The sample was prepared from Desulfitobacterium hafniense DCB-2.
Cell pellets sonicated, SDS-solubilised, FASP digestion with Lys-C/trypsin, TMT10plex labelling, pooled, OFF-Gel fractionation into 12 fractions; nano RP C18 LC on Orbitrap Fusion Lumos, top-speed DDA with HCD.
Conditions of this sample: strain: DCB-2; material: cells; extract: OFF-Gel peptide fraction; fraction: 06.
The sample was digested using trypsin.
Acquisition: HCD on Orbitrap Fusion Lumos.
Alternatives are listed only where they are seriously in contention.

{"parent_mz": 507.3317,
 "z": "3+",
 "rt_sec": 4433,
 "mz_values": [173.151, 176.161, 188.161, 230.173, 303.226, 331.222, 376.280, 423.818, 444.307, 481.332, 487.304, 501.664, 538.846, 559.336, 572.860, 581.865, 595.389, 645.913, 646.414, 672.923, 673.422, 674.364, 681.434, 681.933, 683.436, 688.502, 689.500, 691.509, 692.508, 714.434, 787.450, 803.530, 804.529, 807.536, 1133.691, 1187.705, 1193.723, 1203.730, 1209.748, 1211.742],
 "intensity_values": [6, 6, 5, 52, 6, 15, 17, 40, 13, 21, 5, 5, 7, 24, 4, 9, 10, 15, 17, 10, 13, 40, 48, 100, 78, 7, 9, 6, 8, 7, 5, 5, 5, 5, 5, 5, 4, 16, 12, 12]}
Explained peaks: 376.28 is y1, 423.82 is y3²⁺, 481.33 is y4²⁺, 538.85 is y5²⁺, 595.39 is y6²⁺, 331.22 is b1, 444.31 is b2, 559.34 is b3, 674.36 is b4, 787.45 is b5, 572.86 is b6²⁺, 303.23 is a1, 230.17 is tag ion
Sequence: (tmt)-TLDDLK(tmt)K(tmt) - 0.99
Modifications: a TMT 6/10/11-plex tag on the N-terminus, a TMT 6/10/11-plex tag on K6 and a TMT 6/10/11-plex tag on K7 | Formula: C60[13C]12H125N12[15N]3O19 | Precursor error: +9.4 ppm | Bonds covered: 6 of 6 | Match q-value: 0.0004 | Protein: Antitoxin (Dhaf_3301, B8G2G9) | Measured neutral mass: 1518.973 Da